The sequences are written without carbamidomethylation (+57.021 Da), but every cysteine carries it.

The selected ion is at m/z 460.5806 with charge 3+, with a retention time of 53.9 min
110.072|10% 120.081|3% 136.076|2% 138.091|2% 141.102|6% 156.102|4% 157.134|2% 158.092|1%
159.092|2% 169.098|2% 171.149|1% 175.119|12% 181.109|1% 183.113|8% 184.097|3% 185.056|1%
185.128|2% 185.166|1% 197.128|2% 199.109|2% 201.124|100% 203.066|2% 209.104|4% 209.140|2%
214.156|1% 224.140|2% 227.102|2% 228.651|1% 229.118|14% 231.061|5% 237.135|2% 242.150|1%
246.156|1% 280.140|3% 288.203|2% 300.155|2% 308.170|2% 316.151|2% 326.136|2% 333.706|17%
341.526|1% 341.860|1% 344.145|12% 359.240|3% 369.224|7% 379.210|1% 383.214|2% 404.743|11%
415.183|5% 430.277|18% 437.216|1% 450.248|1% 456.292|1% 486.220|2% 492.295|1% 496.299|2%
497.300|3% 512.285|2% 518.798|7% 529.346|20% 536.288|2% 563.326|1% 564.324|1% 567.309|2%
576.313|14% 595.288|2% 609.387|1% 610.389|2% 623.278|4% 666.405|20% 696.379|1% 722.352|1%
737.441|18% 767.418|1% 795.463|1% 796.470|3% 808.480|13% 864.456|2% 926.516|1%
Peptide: DLDDLAAHVAALR (prob. 99%)
Mods: none | Formula: C59H98N18O20 | Monoisotopic mass: 1378.7205 Da | Bonds covered: 10 of 12 | Protein's organism: Frankia alni | Observed mass: 1378.720 Da | Residues the ladder does not order: D1-L2, D4-L5
Ions assigned: [(201.124, "a2"), (529.346, "y5"), (666.405, "y6"), (430.277, "y4"), (737.441, "y7"), (333.706, "y6++"), (229.118, "b2"), (576.313, "y11++"), (808.480, "y8"), (344.145, "b3"), (175.119, "y1"), (404.743, "y8++"), (110.072, "H immonium"), (369.224, "y7++"), (518.798, "y10++"), (231.061, "internal DD"), (415.183, "internal DDLA"), (209.104, "internal AH"), (280.140, "internal AAH"), (359.240, "y3"), (185.128, "internal LA"), (300.155, "internal DLA"), (237.135, "internal HV"), (288.203, "y2"), (316.151, "a3"), (567.309, "y11-H2O++"), (308.170, "internal AHV"), (157.134, "internal LA-CO"), (209.140, "internal HV-CO"), (326.136, "b3-H2O"), (203.066, "internal DD-CO"), (379.210, "internal AAHV"), (158.092, "y1-NH3"), (181.109, "internal AH-CO"), (242.150, "internal VAA")]

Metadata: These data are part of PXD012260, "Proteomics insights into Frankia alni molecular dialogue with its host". The sample was taken from Frankia alni ACN14a. Sample conditions: strain: ACN14a. enzyme=trypsin. Analysis was carried out on Q Exactive.